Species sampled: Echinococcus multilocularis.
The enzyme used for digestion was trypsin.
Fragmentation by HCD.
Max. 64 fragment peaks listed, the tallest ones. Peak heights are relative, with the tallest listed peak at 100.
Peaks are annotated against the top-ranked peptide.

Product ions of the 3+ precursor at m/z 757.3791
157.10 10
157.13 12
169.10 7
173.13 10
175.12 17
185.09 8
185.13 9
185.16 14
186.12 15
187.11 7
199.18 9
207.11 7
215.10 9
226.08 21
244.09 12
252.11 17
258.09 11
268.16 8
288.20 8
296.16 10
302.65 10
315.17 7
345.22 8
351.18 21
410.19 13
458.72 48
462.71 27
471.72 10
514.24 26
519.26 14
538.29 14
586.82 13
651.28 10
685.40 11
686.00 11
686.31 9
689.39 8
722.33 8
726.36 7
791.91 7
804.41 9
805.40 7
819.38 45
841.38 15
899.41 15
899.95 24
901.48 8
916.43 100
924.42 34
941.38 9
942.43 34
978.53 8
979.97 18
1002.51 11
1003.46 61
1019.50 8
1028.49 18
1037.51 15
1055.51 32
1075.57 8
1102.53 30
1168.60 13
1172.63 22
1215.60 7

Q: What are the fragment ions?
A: 916.43 (y9), 1003.46 (y10), 458.72 (y9 2+), 819.38 (y8), 924.42 (b8-H2O), 942.43 (b8), 1055.51 (b9), 1102.53 (y11), 462.71 (b8-H2O 2+), 514.24 (b4), 351.18 (b3), 175.12 (y1), 252.11 (b2), 841.38 (b7), 1037.51 (b9-H2O), 899.41 (y9-NH3), 519.26 (b9-H2O 2+), 410.19 (y8 2+), 1168.60 (b10), 471.72 (b8 2+), 157.10 (internal SP-CO), 651.28 (y6), 722.33 (y7), 185.09 (internal SP), 169.10 (internal PA), 187.11 (internal VS)

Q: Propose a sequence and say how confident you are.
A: NHVYPTETLIVSPPAAC[+57.0215]TGSR, probability 0.99

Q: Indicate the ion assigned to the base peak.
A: For m/z 916.43, the assignment is y9: the last 9 residues (PPAACTGSR), charge 1+.

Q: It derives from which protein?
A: Dynein light chain type 1 2 (EmuJ_000967000, A0A068YI72), residues 114 to 134.

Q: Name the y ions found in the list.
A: y1, y6, y7, y8, y9, y10 and y11.